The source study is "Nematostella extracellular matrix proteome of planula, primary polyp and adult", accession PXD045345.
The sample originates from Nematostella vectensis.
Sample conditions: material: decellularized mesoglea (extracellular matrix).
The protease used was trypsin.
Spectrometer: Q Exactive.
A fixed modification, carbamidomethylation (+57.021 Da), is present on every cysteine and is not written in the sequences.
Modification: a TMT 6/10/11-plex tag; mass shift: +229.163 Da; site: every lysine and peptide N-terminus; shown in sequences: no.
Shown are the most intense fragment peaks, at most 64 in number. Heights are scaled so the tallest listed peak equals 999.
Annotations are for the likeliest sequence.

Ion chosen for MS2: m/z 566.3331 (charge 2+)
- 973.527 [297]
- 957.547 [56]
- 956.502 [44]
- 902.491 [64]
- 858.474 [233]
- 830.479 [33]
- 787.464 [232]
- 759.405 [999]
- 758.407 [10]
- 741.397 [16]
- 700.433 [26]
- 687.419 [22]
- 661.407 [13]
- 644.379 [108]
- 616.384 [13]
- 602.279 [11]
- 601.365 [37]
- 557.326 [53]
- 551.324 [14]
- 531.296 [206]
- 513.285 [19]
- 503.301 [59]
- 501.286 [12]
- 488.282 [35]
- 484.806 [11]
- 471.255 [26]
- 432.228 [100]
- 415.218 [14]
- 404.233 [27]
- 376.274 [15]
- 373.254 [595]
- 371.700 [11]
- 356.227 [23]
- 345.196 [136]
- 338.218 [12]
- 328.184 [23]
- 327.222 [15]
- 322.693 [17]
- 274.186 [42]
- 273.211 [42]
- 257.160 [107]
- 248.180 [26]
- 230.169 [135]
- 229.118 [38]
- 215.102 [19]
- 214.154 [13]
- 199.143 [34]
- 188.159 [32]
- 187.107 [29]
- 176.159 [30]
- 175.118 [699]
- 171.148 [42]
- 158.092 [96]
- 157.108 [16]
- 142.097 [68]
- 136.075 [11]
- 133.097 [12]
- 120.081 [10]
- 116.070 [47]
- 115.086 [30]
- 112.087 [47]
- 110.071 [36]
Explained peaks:
759.405  b5
175.118  y1
373.254  y3
858.474  b6
787.464  y7
531.296  b3
345.196  b1
230.169  cleaved tag
644.379  b4
257.160  y2-NH3
432.228  b2
158.092  y1-NH3
503.301  a3
957.547  b7
557.326  precursor-H2O(2+)
112.087  immonium R-NH3
274.186  y2
171.148  int(VV-CO)
229.118  int(LD)
601.365  y5
488.282  y4
199.143  int(VV)
830.479  a6
187.107  int(SV)
404.233  a2
471.255  y4-NH3
700.433  y6
356.227  y3-NH3
328.184  int(VLD)
215.102  int(DV)
513.285  b3-H2O
157.108  y1-H2O
741.397  b5-H2O
415.218  int(SVLD)
616.384  a4
Peptide matches: {"DSVLDVVR": "firm, 99%"}
Theoretical neutral mass: 1130.6498 Da; Precursor mass error: +1.6 ppm; Explained intensity: 83%; Cleavages seen: 7 of 7; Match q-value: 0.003